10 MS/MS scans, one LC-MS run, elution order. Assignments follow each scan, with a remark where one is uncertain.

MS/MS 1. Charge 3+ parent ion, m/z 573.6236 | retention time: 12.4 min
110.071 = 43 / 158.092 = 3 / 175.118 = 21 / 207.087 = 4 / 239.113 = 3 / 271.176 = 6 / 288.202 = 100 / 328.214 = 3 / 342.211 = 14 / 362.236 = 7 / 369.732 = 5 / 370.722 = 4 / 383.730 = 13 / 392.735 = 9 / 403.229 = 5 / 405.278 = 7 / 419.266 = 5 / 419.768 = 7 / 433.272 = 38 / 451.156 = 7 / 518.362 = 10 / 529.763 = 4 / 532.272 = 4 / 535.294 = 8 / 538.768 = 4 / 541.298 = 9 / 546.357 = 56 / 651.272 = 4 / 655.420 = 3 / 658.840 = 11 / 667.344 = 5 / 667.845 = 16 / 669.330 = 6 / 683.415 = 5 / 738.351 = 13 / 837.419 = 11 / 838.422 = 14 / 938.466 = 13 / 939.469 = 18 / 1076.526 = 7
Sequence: [TMTpro]-GALHTVS[Phospho]HEDIR [0.99]
Modifications: a TMTpro tag on the N-terminus and phosphorylation on S7 | Explained intensity: 75% | Order not fixed by the main ion series: V6-S7
Labelled peaks: y1 = 175.12, y2 = 288.20, y3 = 403.23, y4 = 532.27, y5 = 669.33, b1 = 362.24, b2 = 433.27, b3 = 546.36, b4 = 683.42, b4^2 = 342.21, b5^2 = 392.74, y1-NH3 = 158.09, y2-NH3 = 271.18, y6-H3PO4 = 738.35, y7-H3PO4 = 837.42, y8-H3PO4 = 938.47, b5-H2O^2 = 383.73, b10-H3PO4^2 = 667.34, a2 = 405.28, a3 = 518.36, a4 = 655.42, int(HT) = 239.11, H immonium = 110.07

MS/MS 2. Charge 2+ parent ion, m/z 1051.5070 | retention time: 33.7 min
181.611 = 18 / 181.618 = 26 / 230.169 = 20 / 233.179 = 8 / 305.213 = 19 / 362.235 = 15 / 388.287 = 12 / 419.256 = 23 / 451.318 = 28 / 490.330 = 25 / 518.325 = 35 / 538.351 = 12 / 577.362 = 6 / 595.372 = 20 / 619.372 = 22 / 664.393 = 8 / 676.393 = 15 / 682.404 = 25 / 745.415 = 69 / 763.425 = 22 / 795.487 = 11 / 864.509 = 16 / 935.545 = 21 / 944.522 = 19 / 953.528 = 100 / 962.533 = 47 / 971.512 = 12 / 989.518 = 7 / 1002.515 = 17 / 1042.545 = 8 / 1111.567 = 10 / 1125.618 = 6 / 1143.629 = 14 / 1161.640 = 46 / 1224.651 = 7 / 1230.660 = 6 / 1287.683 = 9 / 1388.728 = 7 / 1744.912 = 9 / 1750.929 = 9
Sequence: [TMTpro]-GGVTGS[Phospho]PEAS[Phospho]ISGSK[TMTpro] [0.99]
Modifications: a TMTpro tag on the N-terminus, phosphorylation on S6, phosphorylation on S10 and a TMTpro tag on K15 | Explained intensity: 56% | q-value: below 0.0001 | Order not fixed by the main ion series: S6-S10
Labelled peaks: y1 = 451.32, y2 = 538.35, y3 = 595.37, y4 = 682.40, y5 = 795.49, b1 = 362.24, b2 = 419.26, b3 = 518.33, b4 = 619.37, b5 = 676.39, y3-H2O = 577.36, y4-H2O = 664.39, y6-H3PO4 = 864.51, y7-H3PO4 = 935.55, y9-H3PO4 = 1161.64, b6-H3PO4 = 745.42, b8-H3PO4 = 971.51, b9-H3PO4 = 1042.55, a3 = 490.33, parent-H3PO4^2 = 1002.52, tag ion = 305.21

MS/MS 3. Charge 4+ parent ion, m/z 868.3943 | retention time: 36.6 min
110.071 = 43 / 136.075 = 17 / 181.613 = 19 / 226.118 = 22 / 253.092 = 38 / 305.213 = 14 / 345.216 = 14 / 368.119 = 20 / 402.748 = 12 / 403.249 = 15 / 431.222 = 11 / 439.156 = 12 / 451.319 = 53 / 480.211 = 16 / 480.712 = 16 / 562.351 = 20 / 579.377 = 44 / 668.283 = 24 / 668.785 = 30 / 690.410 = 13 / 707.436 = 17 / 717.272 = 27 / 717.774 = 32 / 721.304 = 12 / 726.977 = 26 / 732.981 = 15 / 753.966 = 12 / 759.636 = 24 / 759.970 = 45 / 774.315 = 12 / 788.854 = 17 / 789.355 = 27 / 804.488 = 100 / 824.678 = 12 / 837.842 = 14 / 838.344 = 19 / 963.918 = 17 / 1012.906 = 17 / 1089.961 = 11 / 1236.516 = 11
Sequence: [TMTpro]-SRS[Phospho]EDEDDDLQYADHDYEVPQQK[TMTpro] [0.60]; else [TMTpro]-S[Phospho]RSEDEDDDLQYADHDYEVPQQK[TMTpro] [0.30]
Labelled peaks (first sequence): y1 = 451.32, y2 = 579.38, y3 = 707.44, y4 = 804.49, y4^2 = 402.75, b5^2 = 480.21, b9^2 = 717.27, b11^2 = 837.84, y2-NH3 = 562.35, y3-NH3 = 690.41, b5-H3PO4^2 = 431.22, b9-H3PO4^2 = 668.28, b11-H3PO4^2 = 788.85, int(PQ) = 226.12, int(DH) = 253.09, int(DHD) = 368.12, int(ADHD) = 439.16, H immonium = 110.07, Y immonium = 136.08, tag ion = 305.21, b5^2+i = 480.71, b9-H3PO4^2+i = 668.79, b9^2+i = 717.77, b11-H3PO4^2+i = 789.36, b11^2+i = 838.34

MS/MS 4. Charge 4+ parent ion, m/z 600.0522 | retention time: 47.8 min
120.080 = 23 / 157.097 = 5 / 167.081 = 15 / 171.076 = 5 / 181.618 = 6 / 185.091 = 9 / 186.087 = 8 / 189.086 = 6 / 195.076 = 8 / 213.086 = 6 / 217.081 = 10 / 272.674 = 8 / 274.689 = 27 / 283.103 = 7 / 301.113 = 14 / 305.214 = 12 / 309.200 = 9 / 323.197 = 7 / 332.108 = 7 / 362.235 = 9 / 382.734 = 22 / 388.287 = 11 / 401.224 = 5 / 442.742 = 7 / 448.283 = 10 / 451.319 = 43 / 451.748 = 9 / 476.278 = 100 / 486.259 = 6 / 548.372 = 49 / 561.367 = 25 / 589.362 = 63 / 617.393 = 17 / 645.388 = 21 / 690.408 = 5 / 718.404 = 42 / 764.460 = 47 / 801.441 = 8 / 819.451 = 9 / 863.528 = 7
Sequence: [TMTpro]-GNIETTSEDGQVFS[Phospho]PK[TMTpro] [0.99]
Modifications: a TMTpro tag on the N-terminus, phosphorylation on S14 and a TMTpro tag on K16 | Explained intensity: 82% | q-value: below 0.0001 | Order not fixed by the main ion series: T6-S14
Labelled peaks: y1 = 451.32, y2 = 548.37, y2^2 = 274.69, b1 = 362.24, b2 = 476.28, b3 = 589.36, b4 = 718.40, b5 = 819.45, y3-H3PO4 = 617.39, y3-H3PO4^2 = 309.20, y4-H3PO4 = 764.46, y4-H3PO4^2 = 382.73, y5-H3PO4 = 863.53, b5-H2O = 801.44, a2 = 448.28, a3 = 561.37, a4 = 690.41, int(TS-H2O) = 171.08, int(GQ) = 186.09, int(TS) = 189.09, int(SE) = 217.08, int(DGQ) = 301.11, int(SED) = 332.11, F immonium = 120.08, tag ion = 305.21

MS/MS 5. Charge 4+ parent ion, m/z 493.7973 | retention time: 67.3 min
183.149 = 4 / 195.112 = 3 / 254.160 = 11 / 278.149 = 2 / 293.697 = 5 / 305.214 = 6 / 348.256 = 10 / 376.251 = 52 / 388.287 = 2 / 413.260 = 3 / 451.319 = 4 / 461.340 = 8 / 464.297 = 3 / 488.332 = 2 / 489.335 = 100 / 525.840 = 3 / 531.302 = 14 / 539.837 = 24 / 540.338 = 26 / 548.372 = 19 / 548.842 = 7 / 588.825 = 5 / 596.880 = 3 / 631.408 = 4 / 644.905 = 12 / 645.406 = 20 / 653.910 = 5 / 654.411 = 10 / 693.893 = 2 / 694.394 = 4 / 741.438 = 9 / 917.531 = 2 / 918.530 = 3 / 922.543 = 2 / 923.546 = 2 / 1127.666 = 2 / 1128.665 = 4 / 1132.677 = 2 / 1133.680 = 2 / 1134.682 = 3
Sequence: [TMTpro]-ALPPLPRPPT[Phospho]PK[TMTpro] [0.99]
Modifications: a TMTpro tag on the N-terminus, phosphorylation on T10 and a TMTpro tag on K12 | Explained intensity: 72% | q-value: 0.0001 | Order not fixed by the main ion series: P4-L5, P6-T10
Labelled peaks: y1 = 451.32, y2 = 548.37, y7^2 = 588.83, y9^2 = 693.89, b1 = 376.25, b2 = 489.34, y3-H3PO4 = 631.41, y5-H3PO4^2 = 413.26, y7-H3PO4^2 = 539.84, y9-H3PO4^2 = 644.91, a1 = 348.26, a2 = 461.34, int(PP) = 195.11, int(PR) = 254.16, int(PLPR) = 464.30, tag ion = 305.21, y7-H3PO4^2+i = 540.34

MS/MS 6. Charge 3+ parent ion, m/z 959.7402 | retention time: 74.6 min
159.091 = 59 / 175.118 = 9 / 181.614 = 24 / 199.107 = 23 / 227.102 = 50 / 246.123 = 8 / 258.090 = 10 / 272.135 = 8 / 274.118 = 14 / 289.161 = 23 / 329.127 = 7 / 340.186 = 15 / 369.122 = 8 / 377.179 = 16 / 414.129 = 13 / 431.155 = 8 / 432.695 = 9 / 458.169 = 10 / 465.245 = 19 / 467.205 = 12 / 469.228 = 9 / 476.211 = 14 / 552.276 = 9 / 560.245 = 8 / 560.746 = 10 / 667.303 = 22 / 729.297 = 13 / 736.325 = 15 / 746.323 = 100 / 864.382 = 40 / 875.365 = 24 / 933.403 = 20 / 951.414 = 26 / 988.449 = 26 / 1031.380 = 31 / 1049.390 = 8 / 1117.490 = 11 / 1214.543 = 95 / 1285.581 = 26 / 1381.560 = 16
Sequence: [TMTpro]-C[Carbamidomethyl]SDS[Phospho]QSWEDIAPEIEPC[Carbamidomethyl]AENR [0.99]
Modifications: a TMTpro tag on the N-terminus, carbamidomethylation on C1, phosphorylation on S4 and carbamidomethylation on C17 | Explained intensity: 85% | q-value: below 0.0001 | Order not fixed by the main ion series: S4-S6, W7-I10, P16-E19
Labelled peaks: y1 = 175.12, y2 = 289.16, y6 = 746.32, y7 = 875.37, y8 = 988.45, y9 = 1117.49, y10 = 1214.54, y11 = 1285.58, b1 = 465.25, b2 = 552.28, b3 = 667.30, b6 = 1049.39, y2-NH3 = 272.14, y6-NH3 = 729.30, b4-H3PO4 = 736.33, b5-H3PO4 = 864.38, b6-H3PO4 = 951.41, b6-H2O = 1031.38, b9-H3PO4 = 1381.56, int(PE-CO) = 199.11, int(PE) = 227.10, int(SW-CO) = 246.12, int(PC[Carbamidomethyl]) = 258.09, int(SW) = 274.12, int(PC[Carbamidomethyl]A) = 329.13, int(PEI) = 340.19, int(WED) = 431.16, int(EPC[Carbamidomethyl]A) = 458.17, int(PEIE) = 469.23, W immonium = 159.09

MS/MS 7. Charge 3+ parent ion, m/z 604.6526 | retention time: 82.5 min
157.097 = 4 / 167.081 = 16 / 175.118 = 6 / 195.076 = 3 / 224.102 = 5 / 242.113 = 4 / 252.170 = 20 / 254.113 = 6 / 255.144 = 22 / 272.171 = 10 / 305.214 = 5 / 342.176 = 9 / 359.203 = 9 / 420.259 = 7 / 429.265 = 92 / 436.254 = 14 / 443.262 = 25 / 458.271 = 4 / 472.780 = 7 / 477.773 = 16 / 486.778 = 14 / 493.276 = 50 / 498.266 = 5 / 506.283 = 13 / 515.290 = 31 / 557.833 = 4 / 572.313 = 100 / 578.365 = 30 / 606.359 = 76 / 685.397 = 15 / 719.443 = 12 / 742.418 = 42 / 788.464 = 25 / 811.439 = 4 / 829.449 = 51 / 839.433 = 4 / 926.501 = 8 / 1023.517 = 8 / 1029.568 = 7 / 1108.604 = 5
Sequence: [TMTpro]-MGLLS[Phospho]PSGIGGVSPR [0.99]
Modifications: a TMTpro tag on the N-terminus and phosphorylation on S5 | Explained intensity: 70% | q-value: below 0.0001 | Order not fixed by the main ion series: none
Labelled peaks: y1 = 175.12, y2 = 272.17, y3 = 359.20, y4 = 458.27, y5 = 515.29, y6 = 572.31, y7 = 685.40, y8 = 742.42, y9 = 829.45, y10 = 926.50, b1 = 436.25, b2 = 493.28, b3 = 606.36, b4 = 719.44, y2-NH3 = 255.14, y3-NH3 = 342.18, y5-NH3 = 498.27, y9-H2O = 811.44, y12-H3PO4 = 1108.60, b5-H3PO4 = 788.46, b8-H3PO4 = 1029.57, a3 = 578.37, int(GV) = 157.10, int(PSG-H2O) = 224.10, int(PSG) = 242.11, tag ion = 305.21

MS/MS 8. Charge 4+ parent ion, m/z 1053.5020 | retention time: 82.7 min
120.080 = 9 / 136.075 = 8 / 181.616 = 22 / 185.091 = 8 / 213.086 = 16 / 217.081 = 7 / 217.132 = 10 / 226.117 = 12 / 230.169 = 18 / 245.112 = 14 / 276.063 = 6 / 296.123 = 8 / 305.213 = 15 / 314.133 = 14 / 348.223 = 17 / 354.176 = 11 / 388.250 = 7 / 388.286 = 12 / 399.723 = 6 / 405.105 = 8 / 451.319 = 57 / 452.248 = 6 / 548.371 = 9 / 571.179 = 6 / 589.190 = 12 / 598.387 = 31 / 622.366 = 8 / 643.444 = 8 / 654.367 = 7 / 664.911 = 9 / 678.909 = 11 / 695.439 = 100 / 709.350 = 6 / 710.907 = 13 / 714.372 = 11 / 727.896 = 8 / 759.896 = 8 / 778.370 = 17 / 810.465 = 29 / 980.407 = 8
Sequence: [TMTpro]-M[Oxidation]QES[Phospho]PK[TMTpro]LPQQSYNFDPDTC[Carbamidomethyl]DESVDPFK[TMTpro] [0.90]
Modifications: a TMTpro tag on the N-terminus, oxidation on M1, phosphorylation on S4, a TMTpro tag on K6, carbamidomethylation on C19 and a TMTpro tag on K27 | Explained intensity: 73% | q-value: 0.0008 | Order not fixed by the main ion series: Q2-E3, S4-L7, P8-V23
Labelled peaks: y1 = 451.32, y2 = 598.39, y3 = 695.44, y3^2 = 348.22, y4 = 810.47, b1 = 452.25, b3 = 709.35, b7^2 = 759.90, b4-H3PO4 = 778.37, b6-H3PO4^2 = 654.37, b7-H3PO4^2 = 710.91, int(DP-CO) = 185.09, int(DP) = 213.09, int(DT) = 217.08, int(PQ) = 226.12, int(C[Carbamidomethyl]D) = 276.06, int(PDT-H2O) = 296.12, int(PDT) = 314.13, int(PQQ) = 354.18, int(C[Carbamidomethyl]DE) = 405.11, int(PDTC[Carbamidomethyl]D) = 589.19, int(PK[TMTpro]L) = 643.44, F immonium = 120.08, Y immonium = 136.08, tag ion = 305.21

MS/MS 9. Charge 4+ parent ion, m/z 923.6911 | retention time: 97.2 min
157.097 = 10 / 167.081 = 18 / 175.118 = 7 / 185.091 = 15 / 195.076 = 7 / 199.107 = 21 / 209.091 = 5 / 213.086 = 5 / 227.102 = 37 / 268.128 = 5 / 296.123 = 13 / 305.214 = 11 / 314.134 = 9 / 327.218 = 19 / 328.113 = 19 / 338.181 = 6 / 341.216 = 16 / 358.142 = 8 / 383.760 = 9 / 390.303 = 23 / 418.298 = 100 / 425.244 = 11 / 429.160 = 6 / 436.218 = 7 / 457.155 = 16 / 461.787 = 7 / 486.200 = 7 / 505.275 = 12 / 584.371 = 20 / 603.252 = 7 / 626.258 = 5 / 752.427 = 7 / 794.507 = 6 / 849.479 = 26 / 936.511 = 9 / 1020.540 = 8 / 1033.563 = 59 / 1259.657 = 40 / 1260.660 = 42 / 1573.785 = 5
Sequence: [TMTpro]-IPS[Phospho]PLQPEMQGTPDDEPSEPEPSPSTLIYR [0.90]
Modifications: a TMTpro tag on the N-terminus and phosphorylation on S3 | Explained intensity: 86% | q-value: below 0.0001 | Order not fixed by the main ion series: P2-Q6, P7-E19, P20-E21, S25-I28
Labelled peaks: y1 = 175.12, y2 = 338.18, y6 = 752.43, y7 = 849.48, y7^2 = 425.24, y8 = 936.51, y9 = 1033.56, y11 = 1259.66, b1 = 418.30, b6 = 1020.54, b3-H3PO4 = 584.37, b5-H3PO4 = 794.51, a1 = 390.30, int(PS-CO) = 157.10, int(PS-H2O) = 167.08, int(PS) = 185.09, int(TP) = 199.11, int(PE-H2O) = 209.09, int(PD) = 213.09, int(PE) = 227.10, int(TPD-H2O) = 296.12, int(TPD) = 314.13, int(PDD) = 328.11, int(PEM) = 358.14, int(TPDD) = 429.16, int(PDDE) = 457.16, int(QPEM) = 486.20, int(PS[Phospho]PLQ) = 603.25, tag ion = 305.21, y11+i = 1260.66

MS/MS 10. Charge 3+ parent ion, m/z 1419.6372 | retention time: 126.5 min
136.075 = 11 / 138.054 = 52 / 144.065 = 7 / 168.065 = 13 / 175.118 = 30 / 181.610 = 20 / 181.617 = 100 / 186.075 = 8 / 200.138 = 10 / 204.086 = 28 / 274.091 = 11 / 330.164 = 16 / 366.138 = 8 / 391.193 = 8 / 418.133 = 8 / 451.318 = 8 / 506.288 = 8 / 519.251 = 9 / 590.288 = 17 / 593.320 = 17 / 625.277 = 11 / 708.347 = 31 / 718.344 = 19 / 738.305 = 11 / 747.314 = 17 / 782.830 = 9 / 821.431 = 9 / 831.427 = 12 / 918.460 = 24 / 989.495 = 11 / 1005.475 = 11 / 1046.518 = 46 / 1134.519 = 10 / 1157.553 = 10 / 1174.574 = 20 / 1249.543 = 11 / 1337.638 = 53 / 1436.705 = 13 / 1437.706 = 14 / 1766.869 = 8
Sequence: [TMTpro]-GGSSDLS[Phospho]DEDEDAEDSSANIITDLVYQGASLQAQTDR [0.99]
Modifications: a TMTpro tag on the N-terminus and phosphorylation on S7 | Explained intensity: 55% | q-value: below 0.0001 | Order not fixed by the main ion series: G1-S3, S7-L24, T35-D36
Labelled peaks: y1 = 175.12, y3 = 391.19, y4 = 519.25, y5 = 590.29, y6 = 718.34, y7 = 831.43, y8 = 918.46, y9 = 989.50, y10 = 1046.52, y11 = 1174.57, y12 = 1337.64, y13 = 1436.71, b3 = 506.29, b4 = 593.32, b5 = 708.35, b6 = 821.43, y11-NH3 = 1157.55, b8-H3PO4 = 1005.48, b9-H3PO4 = 1134.52, b10-H3PO4 = 1249.54, int(ITD) = 330.16, Y immonium = 136.08, y13+i = 1437.71

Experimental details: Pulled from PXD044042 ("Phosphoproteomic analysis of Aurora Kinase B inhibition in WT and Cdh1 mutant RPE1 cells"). Sample species: Homo sapiens. The study asks how inhibition of Aurora kinase B with barasertib changes protein phosphorylation in wild-type and Cdh1 mutant RPE1 cells. Conditions were multiplexed with TMT16 labelling, and phosphopeptides were enriched and analysed; both runs hold the pooled labelled mix. Conditions of this sample: strain: RPE1; material: cells; tmt mix: wild type and Cdh1 mutant, barasertib and untreated. Proteins were digested with trypsin. Recorded with HCD fragmentation (instrument: Orbitrap Eclipse).